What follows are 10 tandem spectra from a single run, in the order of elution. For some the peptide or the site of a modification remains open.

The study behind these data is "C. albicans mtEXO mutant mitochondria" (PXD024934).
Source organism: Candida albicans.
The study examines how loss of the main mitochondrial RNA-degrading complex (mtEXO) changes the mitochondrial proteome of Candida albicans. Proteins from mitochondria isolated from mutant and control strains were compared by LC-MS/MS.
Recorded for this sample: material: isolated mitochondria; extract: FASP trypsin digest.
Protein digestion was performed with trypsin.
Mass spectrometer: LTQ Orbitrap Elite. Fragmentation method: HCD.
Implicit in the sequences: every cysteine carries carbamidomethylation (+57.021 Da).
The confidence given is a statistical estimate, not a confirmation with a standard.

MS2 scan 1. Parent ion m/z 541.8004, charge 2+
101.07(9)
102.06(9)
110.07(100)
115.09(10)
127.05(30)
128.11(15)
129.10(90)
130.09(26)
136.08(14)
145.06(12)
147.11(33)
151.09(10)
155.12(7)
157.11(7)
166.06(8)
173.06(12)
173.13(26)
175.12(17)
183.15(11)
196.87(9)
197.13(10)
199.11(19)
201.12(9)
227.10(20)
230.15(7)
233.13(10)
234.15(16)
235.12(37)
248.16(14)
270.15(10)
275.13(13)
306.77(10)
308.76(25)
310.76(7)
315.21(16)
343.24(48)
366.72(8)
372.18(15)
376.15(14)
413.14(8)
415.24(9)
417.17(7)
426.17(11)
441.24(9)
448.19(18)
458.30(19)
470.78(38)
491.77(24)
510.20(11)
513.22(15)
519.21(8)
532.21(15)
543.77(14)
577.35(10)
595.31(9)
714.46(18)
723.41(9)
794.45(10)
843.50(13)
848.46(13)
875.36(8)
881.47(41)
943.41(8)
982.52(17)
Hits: no peptide assigned

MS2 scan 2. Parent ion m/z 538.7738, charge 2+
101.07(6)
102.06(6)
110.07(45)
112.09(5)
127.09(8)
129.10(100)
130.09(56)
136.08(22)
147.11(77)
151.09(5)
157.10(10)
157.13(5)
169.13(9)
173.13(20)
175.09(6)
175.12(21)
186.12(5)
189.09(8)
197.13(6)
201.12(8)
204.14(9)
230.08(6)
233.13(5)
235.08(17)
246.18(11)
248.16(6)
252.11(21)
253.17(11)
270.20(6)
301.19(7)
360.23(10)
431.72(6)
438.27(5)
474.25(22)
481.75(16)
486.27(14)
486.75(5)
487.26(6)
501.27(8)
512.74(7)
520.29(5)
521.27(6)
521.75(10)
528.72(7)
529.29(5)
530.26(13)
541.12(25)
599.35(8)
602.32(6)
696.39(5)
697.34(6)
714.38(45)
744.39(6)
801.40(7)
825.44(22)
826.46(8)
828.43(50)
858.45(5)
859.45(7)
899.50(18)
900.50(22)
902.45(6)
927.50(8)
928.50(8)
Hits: none found

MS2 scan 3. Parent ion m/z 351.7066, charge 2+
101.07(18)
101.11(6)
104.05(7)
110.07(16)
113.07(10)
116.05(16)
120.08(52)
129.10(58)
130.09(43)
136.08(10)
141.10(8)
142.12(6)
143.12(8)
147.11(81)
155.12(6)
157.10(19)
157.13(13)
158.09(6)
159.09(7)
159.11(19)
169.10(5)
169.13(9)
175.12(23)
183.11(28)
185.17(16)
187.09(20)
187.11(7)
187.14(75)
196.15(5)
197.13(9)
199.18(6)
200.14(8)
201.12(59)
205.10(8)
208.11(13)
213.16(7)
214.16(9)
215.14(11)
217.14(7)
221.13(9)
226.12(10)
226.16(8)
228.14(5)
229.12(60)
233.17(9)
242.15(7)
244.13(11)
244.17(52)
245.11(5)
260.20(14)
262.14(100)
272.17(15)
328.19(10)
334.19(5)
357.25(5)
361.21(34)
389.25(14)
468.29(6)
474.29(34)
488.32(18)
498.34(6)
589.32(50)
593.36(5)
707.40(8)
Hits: unknown

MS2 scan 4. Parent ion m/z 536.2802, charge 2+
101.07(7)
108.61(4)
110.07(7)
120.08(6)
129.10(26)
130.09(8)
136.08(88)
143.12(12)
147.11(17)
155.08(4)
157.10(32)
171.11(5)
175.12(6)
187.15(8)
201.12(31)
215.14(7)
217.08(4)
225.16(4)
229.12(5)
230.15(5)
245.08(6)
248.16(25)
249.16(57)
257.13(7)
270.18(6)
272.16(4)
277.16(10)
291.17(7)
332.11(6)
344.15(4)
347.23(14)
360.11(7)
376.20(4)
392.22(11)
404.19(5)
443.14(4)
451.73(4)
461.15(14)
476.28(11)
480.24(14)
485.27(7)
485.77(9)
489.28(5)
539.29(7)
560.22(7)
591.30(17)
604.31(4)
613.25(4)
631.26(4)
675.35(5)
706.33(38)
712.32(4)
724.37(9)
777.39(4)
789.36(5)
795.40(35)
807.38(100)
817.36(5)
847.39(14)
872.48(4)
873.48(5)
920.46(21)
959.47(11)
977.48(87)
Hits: {"YLANYAAGTK": "weak"}
Explained peaks:
| m/z | ion |
|---|---|
| 129.10 | y1-H2O |
| 130.09 | y1-NH3 |
| 136.08 | imm(Y) |
| 147.11 | y1 |
| 230.15 | y2-H2O |
| 248.16 | y2 |
| 249.16 | a2 |
| 277.16 | b2 |
| 724.37 | y7 |
| 777.39 | y8-H2O |
| 795.40 | y8 |
| 807.38 | b8-NH3 |

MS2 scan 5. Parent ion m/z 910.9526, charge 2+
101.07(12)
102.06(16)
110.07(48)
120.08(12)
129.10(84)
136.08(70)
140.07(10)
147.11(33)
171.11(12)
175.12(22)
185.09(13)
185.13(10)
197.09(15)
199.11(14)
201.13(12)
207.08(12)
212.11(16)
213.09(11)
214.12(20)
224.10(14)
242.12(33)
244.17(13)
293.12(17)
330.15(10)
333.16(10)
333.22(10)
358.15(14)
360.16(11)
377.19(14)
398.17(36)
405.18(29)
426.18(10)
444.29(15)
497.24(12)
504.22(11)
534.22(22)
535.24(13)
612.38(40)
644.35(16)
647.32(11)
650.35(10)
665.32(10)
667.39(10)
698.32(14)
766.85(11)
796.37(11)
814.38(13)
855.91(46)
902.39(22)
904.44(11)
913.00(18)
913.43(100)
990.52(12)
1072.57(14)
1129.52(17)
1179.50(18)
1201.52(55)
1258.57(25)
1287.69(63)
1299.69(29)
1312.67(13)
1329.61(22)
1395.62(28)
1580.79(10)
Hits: no confident match

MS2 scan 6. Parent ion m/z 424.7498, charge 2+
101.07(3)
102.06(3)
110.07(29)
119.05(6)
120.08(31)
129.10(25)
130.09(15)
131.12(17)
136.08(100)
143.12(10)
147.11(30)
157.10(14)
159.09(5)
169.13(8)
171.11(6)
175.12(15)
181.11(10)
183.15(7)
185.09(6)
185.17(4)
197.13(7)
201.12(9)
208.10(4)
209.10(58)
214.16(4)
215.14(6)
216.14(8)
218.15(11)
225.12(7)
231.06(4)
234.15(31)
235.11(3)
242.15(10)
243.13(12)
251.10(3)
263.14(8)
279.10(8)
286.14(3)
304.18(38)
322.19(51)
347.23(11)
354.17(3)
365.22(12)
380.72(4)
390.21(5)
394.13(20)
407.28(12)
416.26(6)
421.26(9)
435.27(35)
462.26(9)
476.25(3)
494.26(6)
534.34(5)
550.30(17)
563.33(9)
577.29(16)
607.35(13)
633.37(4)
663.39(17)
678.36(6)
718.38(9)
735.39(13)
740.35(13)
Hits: {"IQPYISK": "weak", "LQIEFAK": "very weak"}
Different peptides fit this precursor.
Explained peaks (first sequence):
| m/z | ion |
|---|---|
| 101.07 | imm(Q) |
| 129.10 | y1-H2O |
| 130.09 | y1-NH3 |
| 136.08 | imm(Y) |
| 147.11 | y1 |
| 214.16 | a2 |
| 216.14 | y2-H2O |
| 225.12 | b2-NH3 |
| 234.15 | y2 |
| 242.15 | b2 |
| 304.18 | y5^2+ |
| 347.23 | y3 |
| 607.35 | y5 |
| 718.38 | y6-NH3 |
Probably mixed in: HALIVYDDLSK, charge 3, m/z 425.23; its peaks: b2 209.10, b3 322.19, b4 435.27, y4 462.26, b5 534.34, y5 577.29, y6 740.35

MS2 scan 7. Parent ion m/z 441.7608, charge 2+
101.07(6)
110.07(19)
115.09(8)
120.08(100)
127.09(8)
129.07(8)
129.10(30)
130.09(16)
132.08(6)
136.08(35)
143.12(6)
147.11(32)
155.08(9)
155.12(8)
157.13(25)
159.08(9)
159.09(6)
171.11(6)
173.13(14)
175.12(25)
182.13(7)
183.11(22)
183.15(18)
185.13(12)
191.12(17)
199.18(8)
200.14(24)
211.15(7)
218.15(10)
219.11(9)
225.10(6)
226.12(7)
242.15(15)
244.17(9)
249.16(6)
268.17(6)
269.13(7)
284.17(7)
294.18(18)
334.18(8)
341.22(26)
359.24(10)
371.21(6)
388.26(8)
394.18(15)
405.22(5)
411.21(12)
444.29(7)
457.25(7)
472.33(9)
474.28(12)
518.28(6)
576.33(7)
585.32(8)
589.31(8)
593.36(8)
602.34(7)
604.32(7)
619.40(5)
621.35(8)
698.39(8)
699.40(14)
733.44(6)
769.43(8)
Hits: {"LAGALYFK": "strong"}
Molecular formula: C44H67N9O10 | Source protein: Importin-alpha export receptor (CAALFM_C107690CA, A0A1D8PE78) | Protein positions: 57-64
Explained peaks:
| m/z | ion |
|---|---|
| 120.08 | imm(F) |
| 129.10 | y1-H2O |
| 130.09 | y1-NH3 |
| 136.08 | imm(Y) |
| 147.11 | y1 |
| 157.13 | a2 |
| 185.13 | b2 |
| 242.15 | b3 |
| 294.18 | y2 |
| 405.22 | int. GALY |
| 457.25 | y3 |
| 698.39 | y6 |
| 769.43 | y7 |

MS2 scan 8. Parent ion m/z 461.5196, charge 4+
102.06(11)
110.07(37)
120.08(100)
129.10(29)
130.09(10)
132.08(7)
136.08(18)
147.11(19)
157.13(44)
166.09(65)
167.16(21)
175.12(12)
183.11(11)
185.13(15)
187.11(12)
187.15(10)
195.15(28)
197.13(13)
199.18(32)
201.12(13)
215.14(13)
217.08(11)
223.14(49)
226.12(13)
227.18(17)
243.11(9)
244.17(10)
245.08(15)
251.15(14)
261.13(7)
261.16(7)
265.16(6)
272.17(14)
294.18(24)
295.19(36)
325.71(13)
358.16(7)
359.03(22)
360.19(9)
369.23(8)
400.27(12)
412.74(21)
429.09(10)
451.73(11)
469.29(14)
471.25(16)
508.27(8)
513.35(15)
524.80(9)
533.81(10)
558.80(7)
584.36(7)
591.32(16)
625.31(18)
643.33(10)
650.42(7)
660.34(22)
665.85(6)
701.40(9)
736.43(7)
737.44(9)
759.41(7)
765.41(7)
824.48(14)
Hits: not identified

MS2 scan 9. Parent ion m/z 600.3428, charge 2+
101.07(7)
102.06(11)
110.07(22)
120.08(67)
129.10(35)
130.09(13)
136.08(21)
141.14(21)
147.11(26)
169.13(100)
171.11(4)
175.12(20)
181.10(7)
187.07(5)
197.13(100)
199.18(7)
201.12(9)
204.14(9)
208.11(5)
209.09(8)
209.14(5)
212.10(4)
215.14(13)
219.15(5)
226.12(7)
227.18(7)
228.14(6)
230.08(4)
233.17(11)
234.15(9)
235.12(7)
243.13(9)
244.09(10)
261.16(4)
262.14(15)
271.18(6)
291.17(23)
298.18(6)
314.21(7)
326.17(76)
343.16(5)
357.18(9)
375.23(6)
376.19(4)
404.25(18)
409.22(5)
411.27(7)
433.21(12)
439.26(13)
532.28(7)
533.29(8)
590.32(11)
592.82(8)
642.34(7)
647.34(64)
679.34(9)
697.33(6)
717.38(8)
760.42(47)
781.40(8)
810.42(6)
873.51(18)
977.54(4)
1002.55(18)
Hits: no reliable match
A peptide near this m/z would explain some peaks: LSAHPQFLAGVFVGNDK, charge 3, m/z 600.66; its peaks: y1 147.11, b2 201.12, y2 262.14, y3 376.19, b4 409.22, y4 433.21, y5 532.28, y6 679.34, b7 781.40

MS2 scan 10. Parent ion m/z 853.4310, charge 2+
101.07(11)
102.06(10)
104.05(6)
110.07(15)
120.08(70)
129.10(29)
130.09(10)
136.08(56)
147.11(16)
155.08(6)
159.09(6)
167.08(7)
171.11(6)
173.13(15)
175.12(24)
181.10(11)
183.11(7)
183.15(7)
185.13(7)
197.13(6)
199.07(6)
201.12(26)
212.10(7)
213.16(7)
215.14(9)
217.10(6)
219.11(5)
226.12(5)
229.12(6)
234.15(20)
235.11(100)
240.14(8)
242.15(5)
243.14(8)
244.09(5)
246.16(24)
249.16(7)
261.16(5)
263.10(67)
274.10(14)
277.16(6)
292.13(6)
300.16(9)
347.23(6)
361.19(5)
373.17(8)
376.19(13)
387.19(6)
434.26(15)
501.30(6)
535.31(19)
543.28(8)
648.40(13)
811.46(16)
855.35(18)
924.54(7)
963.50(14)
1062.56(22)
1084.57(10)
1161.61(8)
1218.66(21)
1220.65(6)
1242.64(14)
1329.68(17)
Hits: unidentified
A peptide near this m/z would explain some peaks: DFLSGTCLYLTSLSK, charge 2, m/z 852.93; its peaks: y1 147.11, y2 234.15, b2 263.10, y3 347.23, b3 376.19, y4 434.26, y8 924.54, y9 1084.57, y11 1242.64